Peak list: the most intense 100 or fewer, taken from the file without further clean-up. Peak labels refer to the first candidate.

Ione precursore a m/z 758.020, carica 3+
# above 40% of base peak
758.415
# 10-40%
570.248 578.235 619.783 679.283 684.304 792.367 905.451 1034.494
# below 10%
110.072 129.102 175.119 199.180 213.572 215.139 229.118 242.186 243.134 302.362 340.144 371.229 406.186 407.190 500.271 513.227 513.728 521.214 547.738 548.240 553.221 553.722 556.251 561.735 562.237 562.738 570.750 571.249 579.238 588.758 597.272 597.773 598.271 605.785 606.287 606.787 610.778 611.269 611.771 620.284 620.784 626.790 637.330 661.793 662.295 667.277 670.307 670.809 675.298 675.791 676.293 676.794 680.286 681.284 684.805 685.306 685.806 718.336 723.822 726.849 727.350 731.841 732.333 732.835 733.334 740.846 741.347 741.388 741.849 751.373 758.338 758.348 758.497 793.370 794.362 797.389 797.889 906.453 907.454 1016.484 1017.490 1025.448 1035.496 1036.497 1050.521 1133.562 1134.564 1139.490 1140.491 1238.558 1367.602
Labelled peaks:
- 110.072: Imm-H
- 175.119: y(1)
- 215.139: IT internal
- 229.118: VE internal
- 242.186: b(2)
- 243.134: LE internal
- 340.144: y(6) 2+
- 371.229: b(3)
- 406.186: y(3)
- 407.190: y(3) isotope
- 500.271: b(4)
- 513.227: b(8) 2+
- 513.728: b(8) 2+ isotope
- 521.214: y(4)
- 561.735: b(9)-NH3 2+
- 562.237: b(9)-NH3 2+ isotope
- 562.738: b(9)-NH3 2+ 2nd isotope
- 570.248: b(9) 2+
- 570.750: b(9) 2+ isotope
- 571.249: b(9) 2+ 2nd isotope
- 578.235: y(5)
- 579.238: y(5) isotope
- 610.778: b(10)-H2O 2+
- 611.269: b(10)-NH3 2+
- 611.771: b(10)-NH3 2+ isotope
- 619.783: b(10) 2+
- 620.284: b(10) 2+ isotope
- 620.784: b(10) 2+ 2nd isotope
- 637.330: b(5)
- 675.298: b(11)-H2O 2+
- 675.791: b(11)-NH3 2+
- 676.293: b(11)-NH3 2+ isotope
- 676.794: b(11)-NH3 2+ 2nd isotope
- 679.283: y(6)
- 680.286: y(6) isotope
- 681.284: y(6) 2nd isotope
- 684.304: b(11) 2+
- 684.805: b(11) 2+ isotope
- 685.306: b(11) 2+ 2nd isotope
- 685.806: b(11) 2+ 3rd isotope
- 731.841: b(12)-H2O 2+
- 732.333: b(12)-NH3 2+
- 732.835: b(12)-NH3 2+ isotope
- 733.334: b(12)-NH3 2+ 2nd isotope
- 740.846: b(12) 2+
- 741.347: b(12) 2+ isotope
- 741.849: b(12) 2+ 2nd isotope
- 751.373: b(6)
- 792.367: y(7)
- 793.370: y(7) isotope
- 797.389: b(13) 2+
- 797.889: b(13) 2+ isotope
- 905.451: y(8)
- 906.453: y(8) isotope
- 907.454: y(8) 2nd isotope
- 1016.484: y(9)-H2O
- 1017.490: y(9)-H2O isotope
- 1025.448: b(8)
- 1034.494: y(9)
- 1035.496: y(9) isotope
- 1036.497: y(9) 2nd isotope
- 1133.562: y(10)
- 1134.564: y(10) isotope
- 1139.490: b(9)
- 1140.491: b(9) isotope
- 1238.558: b(10)
- 1367.602: b(11)
Possible sequences:
#1 KLEEHNC[Carbamidomethyl]NNVELITGDAC[Carbamidomethyl]R [99%]
Mods: carbamidomethylation on C7 and carbamidomethylation on C18; Calculated monoisotopic mass: 2271.0372 Da; Bond coverage: 15 of 18; Neutral mass: 2271.038 Da; Order not fixed by the main ion series: K1-L2, C7-N8, A17-C18

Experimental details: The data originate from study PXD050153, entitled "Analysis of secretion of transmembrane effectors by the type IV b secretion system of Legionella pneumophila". The sample originates from Legionella pneumophila. Proteolysis was carried out with trypsin. Instrument used: Q Exactive. Fragmentation used: HCD.